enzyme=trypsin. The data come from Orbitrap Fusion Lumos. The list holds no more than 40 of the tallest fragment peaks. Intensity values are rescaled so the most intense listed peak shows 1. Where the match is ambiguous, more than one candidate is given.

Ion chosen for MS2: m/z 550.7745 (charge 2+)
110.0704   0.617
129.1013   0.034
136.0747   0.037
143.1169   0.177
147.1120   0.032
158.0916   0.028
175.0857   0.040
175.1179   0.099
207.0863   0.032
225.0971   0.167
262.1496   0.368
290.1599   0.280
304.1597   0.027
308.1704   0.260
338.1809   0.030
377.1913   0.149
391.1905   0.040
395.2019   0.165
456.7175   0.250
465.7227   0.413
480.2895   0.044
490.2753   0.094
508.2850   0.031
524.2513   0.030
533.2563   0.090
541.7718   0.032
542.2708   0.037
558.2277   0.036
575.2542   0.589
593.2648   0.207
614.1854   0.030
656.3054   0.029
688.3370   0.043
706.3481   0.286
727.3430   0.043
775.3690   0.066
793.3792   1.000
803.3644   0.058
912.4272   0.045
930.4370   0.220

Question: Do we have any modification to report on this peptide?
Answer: Yes: oxidation on W6.

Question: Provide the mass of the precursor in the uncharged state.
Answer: The neutral mass is 1099.534 Da, from (m/z − 1.00728) × 2.

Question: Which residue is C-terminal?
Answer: Arginine (R).

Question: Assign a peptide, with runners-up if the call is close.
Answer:
  GIHSLW(ox)ESR, 90%

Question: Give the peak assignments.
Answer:
175.1179	y1
262.1496	y2
391.1905	y3
593.2648	y4
706.3481	y5
793.3792	y6
930.4370	y7
465.7227	y7²⁺
308.1704	b3
395.2019	b4
508.2850	b5
158.0916	y1-NH3
575.2542	y4-H2O
688.3370	y5-H2O
775.3690	y6-H2O
912.4272	y7-H2O
456.7175	y7-H2O²⁺
290.1599	b3-H2O
377.1913	b4-H2O
490.2753	b5-H2O
143.1169	a2
480.2895	a5
541.7718	prec-H2O²⁺
207.0863	int HS-H2O
225.0971	int HS
338.1809	int IHS
110.0704	immonium H
542.2708	prec-H2O²⁺ M+1